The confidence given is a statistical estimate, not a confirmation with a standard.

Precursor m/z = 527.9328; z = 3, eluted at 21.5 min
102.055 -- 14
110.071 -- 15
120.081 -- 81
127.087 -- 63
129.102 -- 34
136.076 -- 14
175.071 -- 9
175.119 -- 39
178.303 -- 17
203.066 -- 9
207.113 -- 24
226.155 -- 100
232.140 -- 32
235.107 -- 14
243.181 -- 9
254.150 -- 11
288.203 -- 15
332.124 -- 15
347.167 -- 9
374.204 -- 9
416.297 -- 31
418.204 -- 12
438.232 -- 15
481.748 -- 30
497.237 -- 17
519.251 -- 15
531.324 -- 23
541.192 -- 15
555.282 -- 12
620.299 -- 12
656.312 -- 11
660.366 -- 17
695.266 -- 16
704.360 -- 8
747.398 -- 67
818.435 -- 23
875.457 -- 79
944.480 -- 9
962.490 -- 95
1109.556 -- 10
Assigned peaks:
mz,ion
175.12,y1+
288.20,y2+
416.30,y3+
531.32,y4+
660.37,y5+
747.40,y6+
374.20,y6++
818.44,y7+
875.46,y8+
438.23,y8++
962.49,y9+
481.75,y9++
1109.56,y10+
555.28,y10++
656.31,y12++
620.30,b5+
418.20,b8++
944.48,y9-H2O+
254.15,b2-NH3+
127.09,b2-H2O++
243.18,a2+
175.07,int DS-CO
203.07,int DS
207.11,int SF-CO
235.11,int SF
102.06,imm. E
120.08,imm. F
Matches:
- [Carbamyl]-KVDSFSGASEDKLR | weak, 55%
- K[Carbamyl]VDSFSGASEDKLR | very weak, 35%
Same sequence; the site is what is uncertain.
Taxon: Scylla paramamosain; Observed mass: 1580.777 Da

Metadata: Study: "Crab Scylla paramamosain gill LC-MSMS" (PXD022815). The sample was taken from Scylla paramamosain. Digested with trypsin. How were the spectra acquired? On Orbitrap Fusion Lumos, using HCD.